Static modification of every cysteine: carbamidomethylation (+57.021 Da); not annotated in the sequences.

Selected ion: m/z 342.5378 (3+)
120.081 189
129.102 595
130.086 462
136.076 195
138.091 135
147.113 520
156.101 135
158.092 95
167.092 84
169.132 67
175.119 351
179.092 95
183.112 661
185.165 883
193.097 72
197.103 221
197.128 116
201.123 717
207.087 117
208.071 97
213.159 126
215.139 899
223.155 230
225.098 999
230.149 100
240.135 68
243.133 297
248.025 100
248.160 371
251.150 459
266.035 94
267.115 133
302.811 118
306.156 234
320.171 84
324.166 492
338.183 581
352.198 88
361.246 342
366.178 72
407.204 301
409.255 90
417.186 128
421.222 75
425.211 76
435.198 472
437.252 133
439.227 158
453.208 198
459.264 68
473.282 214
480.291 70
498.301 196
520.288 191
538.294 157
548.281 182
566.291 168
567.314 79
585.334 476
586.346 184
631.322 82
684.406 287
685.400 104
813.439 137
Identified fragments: 147.113 = y1 +K, 248.160 = y2 +T, 361.246 = y3 +L, 498.301 = y4 +H, 585.334 = y5 +S, 684.406 = y6 +V, 813.439 = y7 +E, 213.159 = b2 +VL, 129.102 = y1-H2O, 130.086 = y1-NH3, 230.149 = y2-H2O, 480.291 = y4-H2O, 185.165 = a2, 306.156 = int(VSH-H2O), 320.171 = int(SHL-H2O), 324.166 = int(VSH), 338.183 = int(SHL), 352.198 = int(HLT), 437.252 = int(VSHL), 439.227 = int(SHLT), 453.208 = int(EVSH)
Peptide call: VLEVSHLTK
Chance of being right: 0.99
Modifications: none
Formula: C46H80N12O14
Precursor error: -0.1 ppm
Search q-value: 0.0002
Species: Proteus mirabilis
Order taken from the database: V1-L2

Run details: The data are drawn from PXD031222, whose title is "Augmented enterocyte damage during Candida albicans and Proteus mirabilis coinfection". Organisms in this study: Candida albicans and Proteus mirabilis HI4320. Recorded for this sample: strain: HI4320; medium: KBM cell culture medium; treatment: none (unconditioned medium); time: 5 h. Enzyme: trypsin. Instrument = Q Exactive HF.